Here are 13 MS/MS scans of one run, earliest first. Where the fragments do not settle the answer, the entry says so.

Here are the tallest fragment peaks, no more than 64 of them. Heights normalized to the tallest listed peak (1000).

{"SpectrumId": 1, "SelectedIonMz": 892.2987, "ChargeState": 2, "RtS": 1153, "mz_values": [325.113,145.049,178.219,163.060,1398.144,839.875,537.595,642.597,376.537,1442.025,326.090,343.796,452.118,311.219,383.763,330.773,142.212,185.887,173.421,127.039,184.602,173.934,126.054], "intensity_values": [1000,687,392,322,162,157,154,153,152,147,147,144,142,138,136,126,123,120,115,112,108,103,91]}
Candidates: none found

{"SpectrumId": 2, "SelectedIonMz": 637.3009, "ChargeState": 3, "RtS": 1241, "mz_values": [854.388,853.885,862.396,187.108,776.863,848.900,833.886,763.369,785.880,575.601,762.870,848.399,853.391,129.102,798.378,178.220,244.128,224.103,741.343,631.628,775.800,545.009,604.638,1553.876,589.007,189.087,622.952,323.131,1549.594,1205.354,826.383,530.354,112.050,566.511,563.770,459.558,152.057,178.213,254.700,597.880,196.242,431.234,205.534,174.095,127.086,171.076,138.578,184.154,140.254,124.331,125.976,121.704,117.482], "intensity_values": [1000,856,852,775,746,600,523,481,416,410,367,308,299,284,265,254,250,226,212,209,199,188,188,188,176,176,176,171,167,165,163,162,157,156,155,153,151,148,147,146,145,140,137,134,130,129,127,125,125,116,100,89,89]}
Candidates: not identified

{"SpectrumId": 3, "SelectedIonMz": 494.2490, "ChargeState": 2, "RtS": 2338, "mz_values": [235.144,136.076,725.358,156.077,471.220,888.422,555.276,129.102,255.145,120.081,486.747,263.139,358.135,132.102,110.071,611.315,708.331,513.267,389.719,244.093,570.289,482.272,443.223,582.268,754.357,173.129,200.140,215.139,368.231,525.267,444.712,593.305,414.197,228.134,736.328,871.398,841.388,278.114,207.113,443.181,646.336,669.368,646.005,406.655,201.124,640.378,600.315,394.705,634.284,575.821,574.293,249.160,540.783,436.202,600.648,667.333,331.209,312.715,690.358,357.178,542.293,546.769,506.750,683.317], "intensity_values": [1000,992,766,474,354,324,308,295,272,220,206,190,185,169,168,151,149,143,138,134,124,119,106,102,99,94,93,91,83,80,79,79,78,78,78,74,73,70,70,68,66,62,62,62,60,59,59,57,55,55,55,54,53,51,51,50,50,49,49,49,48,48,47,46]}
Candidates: {"VYNENLVH": "99%"}
Identified fragments: 156.077: y1; 255.145: y2; 368.231: y3; 482.272: y4; 611.315: y5; 725.358: y6; 888.422: y7; 444.712: y7 2+; 263.139: b2; 593.305: y5-H2O; 708.331: y6-NH3; 871.398: y7-NH3; 436.202: y7-NH3 2+; 235.144: a2; 200.140: int NL-CO; 228.134: int NL; 244.093: int NE; 278.114: int YN; 357.178: int ENL; 358.135: int NEN; 471.220: int NENL; 110.071: Imm-H; 136.076: Imm-Y

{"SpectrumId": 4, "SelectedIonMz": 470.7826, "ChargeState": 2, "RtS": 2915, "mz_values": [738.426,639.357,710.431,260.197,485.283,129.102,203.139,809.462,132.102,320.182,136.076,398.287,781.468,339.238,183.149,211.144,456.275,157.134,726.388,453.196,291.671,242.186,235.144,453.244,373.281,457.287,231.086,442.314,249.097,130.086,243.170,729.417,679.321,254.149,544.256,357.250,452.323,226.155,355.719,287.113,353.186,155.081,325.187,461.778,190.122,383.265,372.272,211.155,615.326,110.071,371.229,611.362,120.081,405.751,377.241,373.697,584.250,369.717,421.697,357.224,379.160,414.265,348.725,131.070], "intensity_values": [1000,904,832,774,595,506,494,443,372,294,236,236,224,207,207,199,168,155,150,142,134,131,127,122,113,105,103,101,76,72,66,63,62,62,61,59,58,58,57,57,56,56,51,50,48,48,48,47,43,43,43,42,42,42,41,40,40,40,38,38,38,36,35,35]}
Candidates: {"RLSQPGVAI": "95%"}
Identified fragments: 132.102: y1; 203.139: y2; 357.224: b3; 485.283: b4; 291.671: b5 2+; 639.357: b6; 320.182: b6 2+; 738.426: b7; 369.717: b7 2+; 809.462: b8; 457.287: a4; 611.362: a6; 710.431: a7; 781.468: a8; 461.778: prec-H2O 2+; 155.081: int PG; 254.149: int PGV; 325.187: int PGVA

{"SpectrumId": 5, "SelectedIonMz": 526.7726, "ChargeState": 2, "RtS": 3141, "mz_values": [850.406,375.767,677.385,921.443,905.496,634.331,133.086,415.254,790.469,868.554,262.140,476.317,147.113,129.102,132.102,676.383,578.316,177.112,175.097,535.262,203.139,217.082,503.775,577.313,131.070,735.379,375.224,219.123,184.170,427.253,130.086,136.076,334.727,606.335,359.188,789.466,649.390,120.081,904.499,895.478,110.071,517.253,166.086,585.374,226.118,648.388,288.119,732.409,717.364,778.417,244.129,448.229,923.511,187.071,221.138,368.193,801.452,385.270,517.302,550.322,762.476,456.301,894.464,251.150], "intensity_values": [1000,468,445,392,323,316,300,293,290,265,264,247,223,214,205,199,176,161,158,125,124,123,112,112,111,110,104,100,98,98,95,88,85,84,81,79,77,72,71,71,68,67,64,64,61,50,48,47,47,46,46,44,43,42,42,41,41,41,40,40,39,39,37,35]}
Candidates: {"RQYSVTDAL": "99%"}
Identified fragments: 132.102: y1; 203.139: y2; 448.229: b3; 535.262: b4; 634.331: b5; 735.379: b6; 368.193: b6 2+; 850.406: b7; 921.443: b8; 517.253: b4-H2O; 717.364: b6-H2O; 359.188: b6-H2O 2+; 606.335: a5; 288.119: int TDA; 136.076: Imm-Y

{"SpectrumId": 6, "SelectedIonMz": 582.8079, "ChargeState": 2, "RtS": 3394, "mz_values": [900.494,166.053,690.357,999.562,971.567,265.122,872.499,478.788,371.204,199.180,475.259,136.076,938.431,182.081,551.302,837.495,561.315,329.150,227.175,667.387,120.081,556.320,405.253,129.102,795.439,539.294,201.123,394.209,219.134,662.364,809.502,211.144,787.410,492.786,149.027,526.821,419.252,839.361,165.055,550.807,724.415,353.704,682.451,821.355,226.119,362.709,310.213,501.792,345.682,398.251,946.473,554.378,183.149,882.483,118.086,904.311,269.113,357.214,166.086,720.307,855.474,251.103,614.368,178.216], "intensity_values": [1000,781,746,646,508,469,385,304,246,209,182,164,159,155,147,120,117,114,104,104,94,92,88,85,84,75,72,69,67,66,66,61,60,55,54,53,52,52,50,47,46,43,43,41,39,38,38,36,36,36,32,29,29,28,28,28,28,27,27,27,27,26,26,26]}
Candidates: {"RQLYEPLVM(ox)": "99%"}
Identified fragments: 166.053: y1; 265.122: y2; 475.259: y4; 398.251: b3; 561.315: b4; 690.357: b5; 345.682: b5 2+; 787.410: b6; 394.209: b6 2+; 900.494: b7; 999.562: b8; 201.123: y2-CH4SO; 882.483: b7-H2O; 662.364: a5; 872.499: a7; 971.567: a8; 550.807: prec-CH4SO 2+; 183.149: int PL-CO; 211.144: int PL; 310.213: int PLV; 136.076: Imm-Y
Likely co-fragmented peptide: RVDPAKGLFY [z=2] - 182.081: y1; 329.150: y2; 371.204: b3; 539.294: b5; 667.387: b6; 724.415: b7; 795.439: y7; 837.495: b8

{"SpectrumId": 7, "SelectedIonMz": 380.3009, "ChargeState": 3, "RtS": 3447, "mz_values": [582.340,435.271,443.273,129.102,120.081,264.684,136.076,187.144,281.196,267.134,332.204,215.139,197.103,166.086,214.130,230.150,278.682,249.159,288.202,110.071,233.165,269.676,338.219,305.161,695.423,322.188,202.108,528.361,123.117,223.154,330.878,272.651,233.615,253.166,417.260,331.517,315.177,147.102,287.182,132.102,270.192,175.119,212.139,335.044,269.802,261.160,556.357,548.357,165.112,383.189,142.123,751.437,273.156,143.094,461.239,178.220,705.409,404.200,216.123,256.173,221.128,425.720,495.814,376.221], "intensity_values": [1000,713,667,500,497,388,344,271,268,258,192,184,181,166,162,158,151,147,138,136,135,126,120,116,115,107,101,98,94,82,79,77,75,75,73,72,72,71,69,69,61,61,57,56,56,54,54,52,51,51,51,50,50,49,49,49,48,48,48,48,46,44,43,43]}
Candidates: no peptide assigned

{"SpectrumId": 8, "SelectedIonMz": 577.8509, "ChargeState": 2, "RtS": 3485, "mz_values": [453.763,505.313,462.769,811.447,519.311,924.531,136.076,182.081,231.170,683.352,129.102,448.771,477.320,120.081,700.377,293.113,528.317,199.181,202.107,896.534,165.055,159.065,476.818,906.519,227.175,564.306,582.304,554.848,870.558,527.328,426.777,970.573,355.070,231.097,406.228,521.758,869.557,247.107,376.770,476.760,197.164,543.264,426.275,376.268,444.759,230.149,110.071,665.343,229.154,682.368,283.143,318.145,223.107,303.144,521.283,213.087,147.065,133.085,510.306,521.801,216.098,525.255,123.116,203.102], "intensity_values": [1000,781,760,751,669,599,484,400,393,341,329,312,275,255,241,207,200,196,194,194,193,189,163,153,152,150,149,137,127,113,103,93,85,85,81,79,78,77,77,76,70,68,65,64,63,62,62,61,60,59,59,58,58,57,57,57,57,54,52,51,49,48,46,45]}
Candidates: {"YRYVTKLLV": "98%"}
Identified fragments: 231.170: y2; 582.304: b4; 683.352: b5; 811.447: b6; 406.228: b6 2+; 924.531: b7; 462.769: b7 2+; 519.311: b8 2+; 303.144: b2-NH3; 283.143: b4-NH3 2+; 665.343: b5-H2O; 906.519: b7-H2O; 453.763: b7-H2O 2+; 510.306: b8-H2O 2+; 896.534: a7; 199.181: int LL-CO; 227.175: int LL; 230.149: int TK; 136.076: Imm-Y

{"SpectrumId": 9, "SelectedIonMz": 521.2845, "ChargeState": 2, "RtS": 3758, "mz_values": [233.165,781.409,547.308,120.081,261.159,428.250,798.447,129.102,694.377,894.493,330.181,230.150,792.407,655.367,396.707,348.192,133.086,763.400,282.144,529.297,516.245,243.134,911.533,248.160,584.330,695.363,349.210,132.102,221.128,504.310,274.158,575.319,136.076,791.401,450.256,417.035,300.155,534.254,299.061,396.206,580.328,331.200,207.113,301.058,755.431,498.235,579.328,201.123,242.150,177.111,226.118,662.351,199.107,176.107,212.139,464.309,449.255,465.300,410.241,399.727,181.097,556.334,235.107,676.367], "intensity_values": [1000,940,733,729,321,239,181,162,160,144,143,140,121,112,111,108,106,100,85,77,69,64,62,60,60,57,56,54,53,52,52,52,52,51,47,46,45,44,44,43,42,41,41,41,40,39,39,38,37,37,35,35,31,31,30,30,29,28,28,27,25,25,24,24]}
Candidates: {"FLSFPTTKT": "99%"}
Identified fragments: 248.160: y2; 349.210: y3; 450.256: y4; 547.308: y5; 274.158: y5 2+; 694.377: y6; 781.409: y7; 894.493: y8; 261.159: b2; 348.192: b3; 230.150: y2-H2O; 331.200: y3-H2O; 529.297: y5-H2O; 676.367: y6-H2O; 763.400: y7-H2O; 330.181: b3-H2O; 233.165: a2; 181.097: int PT-H2O; 199.107: int PT; 201.123: int LS; 207.113: int SF-CO; 235.107: int SF; 282.144: int PTT-H2O; 300.155: int PTT; 428.250: int PTTK; 120.081: Imm-F

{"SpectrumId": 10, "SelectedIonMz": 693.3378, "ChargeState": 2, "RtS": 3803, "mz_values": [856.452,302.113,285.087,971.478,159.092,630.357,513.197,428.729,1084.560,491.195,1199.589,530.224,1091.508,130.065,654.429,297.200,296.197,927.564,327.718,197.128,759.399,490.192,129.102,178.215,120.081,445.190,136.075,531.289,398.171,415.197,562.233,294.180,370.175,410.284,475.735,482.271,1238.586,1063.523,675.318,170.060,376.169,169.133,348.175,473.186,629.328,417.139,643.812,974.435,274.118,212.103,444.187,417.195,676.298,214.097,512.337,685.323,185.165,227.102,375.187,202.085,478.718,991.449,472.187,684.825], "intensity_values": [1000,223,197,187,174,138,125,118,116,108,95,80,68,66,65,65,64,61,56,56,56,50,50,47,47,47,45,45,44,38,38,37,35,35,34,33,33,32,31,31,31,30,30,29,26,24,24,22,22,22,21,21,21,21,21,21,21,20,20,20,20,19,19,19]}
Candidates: {"WDLDPEVRPTSA": "99%"}
Identified fragments: 375.187: y4; 531.289: y5; 630.357: y6; 759.399: y7; 856.452: y8; 428.729: y8 2+; 971.478: y9; 1084.560: y10; 1199.589: y11; 302.113: b2; 415.197: b3; 530.224: b4; 1091.508: b9-NH3; 274.118: a2; 684.825: prec-NH3 2+; 227.102: int PE; 482.271: int PEVR; 159.092: Imm-W; 685.323: prec-NH3 2+ 13C

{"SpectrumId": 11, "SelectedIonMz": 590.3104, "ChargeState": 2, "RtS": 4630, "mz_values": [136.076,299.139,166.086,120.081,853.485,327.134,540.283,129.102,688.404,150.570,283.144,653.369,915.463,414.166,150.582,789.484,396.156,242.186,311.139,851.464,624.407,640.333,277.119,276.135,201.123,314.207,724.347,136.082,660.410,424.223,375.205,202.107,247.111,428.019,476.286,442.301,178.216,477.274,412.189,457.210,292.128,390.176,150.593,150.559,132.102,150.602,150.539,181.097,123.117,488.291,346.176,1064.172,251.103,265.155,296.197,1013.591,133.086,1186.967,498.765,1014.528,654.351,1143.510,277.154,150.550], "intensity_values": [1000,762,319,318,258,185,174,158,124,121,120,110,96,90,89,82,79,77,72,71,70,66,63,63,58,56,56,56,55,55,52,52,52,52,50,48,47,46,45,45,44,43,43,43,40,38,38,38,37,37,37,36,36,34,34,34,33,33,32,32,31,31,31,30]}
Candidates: {"YYSLIKM(ox)VF": "99%"}
Identified fragments: 166.086: y1; 265.155: y2; 412.189: y3; 540.283: y4; 653.369: y5; 853.485: y7; 327.134: b2; 414.166: b3; 640.333: b5; 915.463: b7; 1014.528: b8; 476.286: y4-CH4SO; 789.484: y7-CH4SO; 396.156: b3-H2O; 851.464: b7-CH4SO; 498.765: b8-H2O 2+; 299.139: a2; 201.123: int SL; 242.186: int IK; 247.111: int M(ox)V; 251.103: int YS; 276.135: int KM(ox); 296.197: int SLI-H2O; 314.207: int SLI; 375.205: int KM(ox)V; 442.301: int SLIK; 477.274: int YSLI; 488.291: int IKM(ox)V; 120.081: Imm-F; 136.076: Imm-Y

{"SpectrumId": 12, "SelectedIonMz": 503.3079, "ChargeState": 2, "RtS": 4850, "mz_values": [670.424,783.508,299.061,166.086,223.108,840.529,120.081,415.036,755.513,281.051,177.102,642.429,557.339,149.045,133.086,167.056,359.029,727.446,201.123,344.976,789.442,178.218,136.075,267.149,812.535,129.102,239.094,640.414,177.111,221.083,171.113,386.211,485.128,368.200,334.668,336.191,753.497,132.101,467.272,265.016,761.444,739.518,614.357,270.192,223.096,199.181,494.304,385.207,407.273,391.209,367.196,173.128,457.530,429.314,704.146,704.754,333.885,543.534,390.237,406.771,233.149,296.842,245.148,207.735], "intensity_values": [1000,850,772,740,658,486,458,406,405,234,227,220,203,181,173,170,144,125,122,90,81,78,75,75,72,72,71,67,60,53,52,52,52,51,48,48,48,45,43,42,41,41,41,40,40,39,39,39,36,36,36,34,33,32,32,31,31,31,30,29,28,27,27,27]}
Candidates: {"IRSSLLLGF": "90%"}
Identified fragments: 166.086: y1; 223.108: y2; 336.191: y3; 270.192: b2; 557.339: b5; 670.424: b6; 783.508: b7; 840.529: b8; 642.429: a6; 755.513: a7; 812.535: a8; 494.304: prec-H2O 2+; 171.113: int LG; 173.128: int SL-CO; 201.123: int SL; 120.081: Imm-F

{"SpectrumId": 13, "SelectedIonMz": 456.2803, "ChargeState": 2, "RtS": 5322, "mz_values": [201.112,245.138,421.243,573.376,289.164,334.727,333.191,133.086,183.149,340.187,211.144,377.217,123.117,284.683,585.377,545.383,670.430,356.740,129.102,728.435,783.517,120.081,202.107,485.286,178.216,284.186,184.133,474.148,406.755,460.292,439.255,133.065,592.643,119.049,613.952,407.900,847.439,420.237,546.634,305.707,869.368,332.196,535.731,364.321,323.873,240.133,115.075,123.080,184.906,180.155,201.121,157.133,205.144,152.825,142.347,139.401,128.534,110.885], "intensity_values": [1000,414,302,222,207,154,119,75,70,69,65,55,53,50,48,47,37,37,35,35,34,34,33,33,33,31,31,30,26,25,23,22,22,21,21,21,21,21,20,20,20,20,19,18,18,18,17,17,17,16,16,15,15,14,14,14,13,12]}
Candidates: no reliable match

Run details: The material is from Homo sapiens. Experimental condition: extract: HLA-I bound peptides (immunoprecipitation). Data were acquired on peptides that had not been treated with a protease. Run on Orbitrap Fusion Lumos, fragmented with HCD.